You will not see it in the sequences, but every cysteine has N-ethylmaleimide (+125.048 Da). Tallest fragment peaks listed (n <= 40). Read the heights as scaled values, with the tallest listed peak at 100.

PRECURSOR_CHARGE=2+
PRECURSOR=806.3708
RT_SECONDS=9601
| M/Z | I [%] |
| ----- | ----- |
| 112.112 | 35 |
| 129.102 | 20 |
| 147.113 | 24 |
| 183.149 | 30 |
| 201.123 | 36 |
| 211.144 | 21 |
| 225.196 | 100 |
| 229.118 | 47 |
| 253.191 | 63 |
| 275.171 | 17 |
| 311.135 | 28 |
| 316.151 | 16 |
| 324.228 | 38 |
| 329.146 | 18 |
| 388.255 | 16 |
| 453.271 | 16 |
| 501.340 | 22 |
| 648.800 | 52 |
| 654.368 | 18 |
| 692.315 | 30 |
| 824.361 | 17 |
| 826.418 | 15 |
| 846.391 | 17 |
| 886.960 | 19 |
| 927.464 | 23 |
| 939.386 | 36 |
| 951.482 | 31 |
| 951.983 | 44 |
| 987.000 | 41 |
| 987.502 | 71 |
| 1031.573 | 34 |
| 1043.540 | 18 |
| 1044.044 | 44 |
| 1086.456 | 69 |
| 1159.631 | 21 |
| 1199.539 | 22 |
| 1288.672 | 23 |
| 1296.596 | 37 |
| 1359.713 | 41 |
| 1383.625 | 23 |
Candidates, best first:
1. VESPLFDCSQYAK: 0.99
Modified residues: only the fixed ones | Molecular formula: C72H106N16O24S | Calculated monoisotopic mass: 1610.7287 Da | Precursor mass error: -1.0 ppm | Bond coverage: 7 of 12 | Protein's organism: Drosophila melanogaster | Stretches of unproven order: V1-E2, C8-A12
Peak identities: {"129.102": "y1-H2O", "147.113": "y1", "201.123": "a2", "229.118": "b2", "316.151": "b3", "648.800": "y10(2+)", "692.315": "y11(2+)", "824.361": "y6", "939.386": "y7", "1086.456": "y8", "1199.539": "y9", "1296.596": "y10", "1383.625": "y11"}
Probable co-eluting peptide: RLACYNLTVSELTGDHQLTR (3+, m/z 805.74): y5 654.368, y7 826.418, b6 846.391, y8 927.464

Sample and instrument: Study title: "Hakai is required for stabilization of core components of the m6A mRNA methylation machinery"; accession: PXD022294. Biological source: Drosophila melanogaster. Experimental condition: strain: S2R+; material: cells; genotype: control knockdown (lacZ dsRNA). Proteins were digested with trypsin. Instrument: Q Exactive Plus, HCD.